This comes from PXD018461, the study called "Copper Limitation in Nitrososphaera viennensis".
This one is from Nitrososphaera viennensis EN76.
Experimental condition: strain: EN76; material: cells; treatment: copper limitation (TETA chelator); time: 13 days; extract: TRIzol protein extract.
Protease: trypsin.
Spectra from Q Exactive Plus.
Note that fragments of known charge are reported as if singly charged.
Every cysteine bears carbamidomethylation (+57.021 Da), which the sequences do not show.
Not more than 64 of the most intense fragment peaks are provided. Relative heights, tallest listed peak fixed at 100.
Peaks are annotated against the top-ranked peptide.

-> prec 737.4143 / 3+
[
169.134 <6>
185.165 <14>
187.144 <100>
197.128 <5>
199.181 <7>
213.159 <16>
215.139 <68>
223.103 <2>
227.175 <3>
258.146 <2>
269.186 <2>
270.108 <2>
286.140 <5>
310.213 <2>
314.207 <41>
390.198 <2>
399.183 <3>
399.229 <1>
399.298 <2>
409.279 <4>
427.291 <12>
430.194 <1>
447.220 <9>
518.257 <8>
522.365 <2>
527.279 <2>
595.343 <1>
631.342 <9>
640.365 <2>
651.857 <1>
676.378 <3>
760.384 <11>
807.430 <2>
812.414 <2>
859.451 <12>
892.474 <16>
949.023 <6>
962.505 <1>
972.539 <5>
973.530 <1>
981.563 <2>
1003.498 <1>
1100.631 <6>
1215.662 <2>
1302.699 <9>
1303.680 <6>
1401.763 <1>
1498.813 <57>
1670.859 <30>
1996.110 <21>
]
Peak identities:
* 390.198 = y3 +NEK
* 447.220 = y4 +G
* 518.257 = y5 +A
* 631.342 = y6 +L
* 760.384 = y7 +E
* 859.451 = y8 +V
* 972.539 = y9 +I
* 1100.631 = y10 +K
* 1215.662 = y11 +D
* 1302.699 = y12 +S
* 1401.763 = y13 +V
* 1498.813 = y14 +P
* 807.430 = y15^2 +D
* 1670.859 = y16 +G
* 892.474 = y17^2 +I
* 949.023 = y18^2 +L
* 1996.110 = y19 +V
* 215.139 = b2 +TI
* 314.207 = b3 +V
* 427.291 = b4 +L
* 258.146 = y2-H2O
* 430.194 = y4-NH3
* 197.128 = b2-H2O
* 409.279 = b4-H2O
* 522.365 = b5-H2O
* 187.144 = a2
* 399.298 = a4
* 185.165 = int(IV-CO)
* 199.181 = int(LI-CO)
* 213.159 = int(IV)
* 227.175 = int(LI)
* 270.108 = int(GDP)
* 286.140 = int(IGD)
* 640.365 = int(PVSDKI)
Proposed peptides:
1. TIVLIGDPVSDKIVELAGNEK | secure
PTMs: none | Molecular formula: C98H168N24O33 | Precursor error: +0.2 ppm | Share of listed intensity explained: 93% | Backbone bonds with an ion: 17 of 20 | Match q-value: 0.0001 | Source protein: Putative UspA domain protein (NVIE_004120, A0A060HGX9) | Residues: 107-127 | Species: Nitrososphaera viennensis | Observed mass: 2209.221 Da